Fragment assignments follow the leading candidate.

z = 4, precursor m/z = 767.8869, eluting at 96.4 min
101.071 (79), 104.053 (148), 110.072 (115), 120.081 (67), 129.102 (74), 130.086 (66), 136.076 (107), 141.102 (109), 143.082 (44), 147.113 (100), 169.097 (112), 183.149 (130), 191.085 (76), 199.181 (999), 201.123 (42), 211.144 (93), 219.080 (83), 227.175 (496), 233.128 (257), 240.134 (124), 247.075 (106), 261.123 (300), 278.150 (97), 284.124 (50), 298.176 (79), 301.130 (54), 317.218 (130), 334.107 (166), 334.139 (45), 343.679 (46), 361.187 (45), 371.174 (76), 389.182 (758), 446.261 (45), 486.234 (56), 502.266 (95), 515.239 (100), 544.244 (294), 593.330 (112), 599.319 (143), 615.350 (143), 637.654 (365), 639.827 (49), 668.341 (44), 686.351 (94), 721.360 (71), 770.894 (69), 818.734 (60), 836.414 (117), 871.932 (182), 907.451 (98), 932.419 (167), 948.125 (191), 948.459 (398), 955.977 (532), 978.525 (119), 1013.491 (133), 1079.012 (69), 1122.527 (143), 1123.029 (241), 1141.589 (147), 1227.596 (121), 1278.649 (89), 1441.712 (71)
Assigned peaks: 147.11 [y(1)], 317.22 [y(3)], 446.26 [y(4)], 593.33 [y(5)], 978.53 [y(9)], 1141.59 [y(10)], 1278.65 [y(11)], 639.83 [y(11)²⁺], 1441.71 [y(12)], 721.36 [y(12)²⁺], 770.89 [y(13)²⁺], 836.41 [y(14)²⁺], 871.93 [y(15)²⁺], 907.45 [y(16)²⁺], 955.98 [y(17)²⁺], 637.65 [y(17)³⁺], 1013.49 [y(18)²⁺], 1079.01 [y(19)²⁺], 1122.53 [y(20)²⁺], 1227.60 [y(22)²⁺], 818.73 [y(22)³⁺], 948.13 [y(25)³⁺], 227.18 [b(2)], 615.35 [b(5)], 129.10 [y(1)-H2O], 130.09 [y(1)-NH3], 199.18 [a(2)], 141.10 [internal-PA-CO], 143.08 [internal-AA], 169.10 [internal-PA], 183.15 [internal-IP-CO], 191.09 [internal-SM-CO], 201.12 [internal-LS], 211.14 [internal-IP], 219.08 [internal-SM], 233.13 [internal-PY-CO], 240.13 [internal-PAA], 247.08 [internal-MD], 261.12 [internal-PY], 284.12 [internal-DPA], 298.18 [internal-PLS], 301.13 [internal-YH], 334.11 [internal-SMD], 334.14 [internal-FEG], 371.17 [internal-PAAM], 389.18 [internal-PYQ], 486.23 [internal-PYQP], 502.27 [internal-IPYQ], 544.24 [internal-PLSMD], 599.32 [internal-PYQPL], 686.35 [internal-PYQPLS], 101.07 [imm. Q], 104.05 [imm. M], 110.07 [imm. H], 120.08 [imm. F], 136.08 [imm. Y], 948.46 [y(25)³⁺ iso1], 1123.03 [y(20)²⁺ iso1]
Top hit: IIPYQPLSMDPAAMVYHYGQTVFEGLK, probability 0.99
Modifications: none; Chemical formula: C143H214N32O39S2; Explained intensity: 95%; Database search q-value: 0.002; From protein: Branched-chain-amino-acid aminotransferase 2 (ilvK, P39576); Taxon: Bacillus subtilis

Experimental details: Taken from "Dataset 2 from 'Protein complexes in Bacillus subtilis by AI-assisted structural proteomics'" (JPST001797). Origin (species): Bacillus subtilis subsp. subtilis str. 168. Sample details: strain: 168; material: cell debris (insoluble fraction); treatment: in-cell crosslinking with DSSO; fraction: SCX 2, SEC 6. Digestion was done with trypsin. MS/MS acquired on Q Exactive HF.